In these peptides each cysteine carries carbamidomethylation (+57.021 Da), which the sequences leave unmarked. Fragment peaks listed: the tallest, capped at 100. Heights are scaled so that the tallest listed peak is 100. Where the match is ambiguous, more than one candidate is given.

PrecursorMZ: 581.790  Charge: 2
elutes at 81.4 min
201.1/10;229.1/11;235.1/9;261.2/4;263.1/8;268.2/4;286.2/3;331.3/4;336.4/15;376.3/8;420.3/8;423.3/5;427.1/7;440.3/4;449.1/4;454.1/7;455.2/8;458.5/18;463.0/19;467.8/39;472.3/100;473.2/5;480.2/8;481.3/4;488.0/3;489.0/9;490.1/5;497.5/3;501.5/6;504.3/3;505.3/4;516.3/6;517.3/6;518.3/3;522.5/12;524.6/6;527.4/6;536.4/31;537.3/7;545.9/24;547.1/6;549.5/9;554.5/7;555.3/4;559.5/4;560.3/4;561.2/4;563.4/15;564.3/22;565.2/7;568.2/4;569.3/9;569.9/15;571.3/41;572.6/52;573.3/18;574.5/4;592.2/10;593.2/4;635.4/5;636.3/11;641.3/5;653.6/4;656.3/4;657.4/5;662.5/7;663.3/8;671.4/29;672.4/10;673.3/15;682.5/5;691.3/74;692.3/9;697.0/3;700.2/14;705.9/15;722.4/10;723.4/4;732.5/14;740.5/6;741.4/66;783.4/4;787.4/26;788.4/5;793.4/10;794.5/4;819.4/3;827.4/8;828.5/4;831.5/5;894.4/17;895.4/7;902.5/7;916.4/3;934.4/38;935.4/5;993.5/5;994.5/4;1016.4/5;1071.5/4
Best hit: DIFSEVPNNK
How sure: 0.99
Modified residues: none | Chemical formula: C51H79N13O18 | Explained intensity: 45% | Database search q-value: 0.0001 | Order not shown by the fragments: D1-I2
Matched peaks: y4 = 472.3, b6 = 691.3, precursor-H2O²⁺ = 572.6, y5 = 571.3, y8²⁺ = 467.8, y8 = 934.4, y7 = 787.4, a5 = 564.3, b6-H2O = 673.3, y6 = 700.2, b2 = 229.1, a2 = 201.1, b5 = 592.2, b6 M+1 = 692.3, b3 = 376.3, a6 = 663.3, y4-NH3 = 455.2, b8 = 902.5, y4 M+1 = 473.2, b7 = 788.4, y8 M+1 = 935.4, b9 = 1016.4, b5 M+1 = 593.2, y2 = 261.2, y8-H2O = 916.4

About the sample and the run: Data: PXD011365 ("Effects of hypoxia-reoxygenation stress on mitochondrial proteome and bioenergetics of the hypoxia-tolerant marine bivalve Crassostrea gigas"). The biological material was derived from Magallana gigas. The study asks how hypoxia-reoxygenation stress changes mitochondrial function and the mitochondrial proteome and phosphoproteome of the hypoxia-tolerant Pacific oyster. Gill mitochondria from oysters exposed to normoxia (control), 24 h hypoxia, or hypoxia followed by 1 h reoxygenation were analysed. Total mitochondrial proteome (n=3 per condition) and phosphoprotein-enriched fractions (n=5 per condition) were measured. Enzyme used for proteolysis: trypsin. These are CID spectra. MS2 resolution: low (0.5 m/z tolerance).